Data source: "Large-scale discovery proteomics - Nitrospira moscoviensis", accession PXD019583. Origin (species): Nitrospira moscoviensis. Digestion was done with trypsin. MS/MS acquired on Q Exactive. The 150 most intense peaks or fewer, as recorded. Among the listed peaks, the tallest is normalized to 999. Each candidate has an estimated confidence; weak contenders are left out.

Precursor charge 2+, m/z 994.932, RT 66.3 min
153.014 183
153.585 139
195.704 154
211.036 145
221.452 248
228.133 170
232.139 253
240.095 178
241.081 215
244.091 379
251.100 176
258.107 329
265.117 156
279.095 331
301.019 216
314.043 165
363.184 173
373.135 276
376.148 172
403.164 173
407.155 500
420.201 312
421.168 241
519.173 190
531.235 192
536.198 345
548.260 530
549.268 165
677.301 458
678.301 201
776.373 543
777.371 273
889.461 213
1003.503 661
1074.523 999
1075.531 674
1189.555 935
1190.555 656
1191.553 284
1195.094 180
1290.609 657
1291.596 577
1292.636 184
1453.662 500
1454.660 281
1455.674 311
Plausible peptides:
  YDQEYTN[+0.9840]ANIVEQGMGR	99%
Elemental formula: C83H125N23O32S
Theoretical neutral mass: 1987.8582 Da
Intensity explained: 81%
Backbone bonds with an ion: 14 of 16
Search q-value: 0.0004
Species: Nitrospira moscoviensis
Neutral mass: 1987.849 Da
Order taken from the database: Y1-D2, G16-R17
Assigned peaks:
- 232.139: y2
- 363.184: y3
- 420.201: y4
- 548.260: y5
- 677.301: y6
- 776.373: y7
- 889.461: y8
- 1003.503: y9
- 1074.523: y10
- 1189.555: y11
- 1290.609: y12
- 1453.662: y13
- 279.095: b2
- 407.155: b3
- 536.198: b4
- 531.235: y5-NH3
- 519.173: b4-NH3
- 251.100: a2
- 228.133: internal NI
- 244.091: internal DQ
- 258.107: internal QE
- 265.117: internal YT
- 373.135: internal DQE
- 421.168: internal QEY
- 549.268: y5 13C
- 678.301: y6 13C
- 777.371: y7 13C
- 1075.531: y10 13C
- 1190.555: y11 13C
- 1191.553: y11 13C2
- 1454.660: y13 13C
- 1455.674: y13 13C2